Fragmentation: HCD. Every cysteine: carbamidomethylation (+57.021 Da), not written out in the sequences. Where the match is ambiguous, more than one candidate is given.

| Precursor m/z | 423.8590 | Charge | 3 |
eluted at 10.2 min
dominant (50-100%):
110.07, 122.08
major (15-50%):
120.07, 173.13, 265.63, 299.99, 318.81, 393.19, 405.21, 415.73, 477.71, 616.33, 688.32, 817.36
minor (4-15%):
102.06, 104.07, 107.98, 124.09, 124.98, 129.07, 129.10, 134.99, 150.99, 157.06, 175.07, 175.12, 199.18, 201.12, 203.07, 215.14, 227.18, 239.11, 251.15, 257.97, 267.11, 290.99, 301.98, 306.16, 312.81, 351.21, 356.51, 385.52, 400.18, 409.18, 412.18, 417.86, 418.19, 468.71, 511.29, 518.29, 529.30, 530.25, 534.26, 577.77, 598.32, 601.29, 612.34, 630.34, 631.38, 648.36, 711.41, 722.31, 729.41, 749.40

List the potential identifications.
DSLHESAHSMR
Posterior probability: 99%

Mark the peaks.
[(102.06, "immonium E"), (110.07, "immonium H"), (175.07, "a2"), (175.12, "y1"), (203.07, "b2"), (265.63, "y4^2+"), (306.16, "y2"), (318.81, "y8^3+"), (356.51, "y9^3+"), (385.52, "y10^3+"), (393.19, "y3"), (400.18, "y7-18^2+"), (409.18, "y7^2+"), (417.86, "parent-18^3+"), (418.19, "parent-17^3+"), (468.71, "y8-18^2+"), (477.71, "y8^2+"), (530.25, "y4"), (534.26, "y9^2+"), (577.77, "y10^2+"), (601.29, "y5"), (688.32, "y6"), (722.31, "b7-18"), (817.36, "y7")]